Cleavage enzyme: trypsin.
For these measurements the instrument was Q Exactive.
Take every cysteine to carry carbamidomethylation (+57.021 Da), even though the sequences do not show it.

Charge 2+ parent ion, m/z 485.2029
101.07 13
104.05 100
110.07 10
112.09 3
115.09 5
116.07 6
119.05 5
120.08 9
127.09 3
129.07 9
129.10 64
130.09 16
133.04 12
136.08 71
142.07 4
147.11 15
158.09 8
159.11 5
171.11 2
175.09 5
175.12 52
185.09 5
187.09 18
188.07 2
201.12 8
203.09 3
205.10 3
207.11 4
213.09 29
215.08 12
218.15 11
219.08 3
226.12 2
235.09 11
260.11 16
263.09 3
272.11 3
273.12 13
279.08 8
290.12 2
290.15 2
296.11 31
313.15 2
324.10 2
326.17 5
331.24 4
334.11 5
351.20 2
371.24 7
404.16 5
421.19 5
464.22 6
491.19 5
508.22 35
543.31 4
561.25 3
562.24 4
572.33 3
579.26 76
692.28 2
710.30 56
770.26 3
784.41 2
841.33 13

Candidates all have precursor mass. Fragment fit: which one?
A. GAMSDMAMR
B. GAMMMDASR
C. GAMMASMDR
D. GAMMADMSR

Best fit: C
How many b and y ions does each candidate match? 5 for A, 6 for B, 9 for C and 7 for D.

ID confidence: firm
Explained peaks: 101.07 a2, 104.05 imm(M), 112.09 imm(R-NH3), 129.07 b2, 158.09 y1-NH3, 175.09 internal-AM-CO, 175.12 y1, 203.09 internal-AM, 219.08 internal-SM, 235.09 internal-MM-CO, 260.11 b3, 263.09 internal-MM, 272.11 internal-MAS-H2O, 273.12 y2-NH3, 290.12 internal-MAS, 290.15 y2, 334.11 internal-SMD, 404.16 y3-NH3, 421.19 y3, 491.19 y4-NH3, 508.22 y4, 561.25 y5-H2O, 562.24 y5-NH3, 579.26 y5, 692.28 y6-H2O, 710.30 y6, 841.33 y7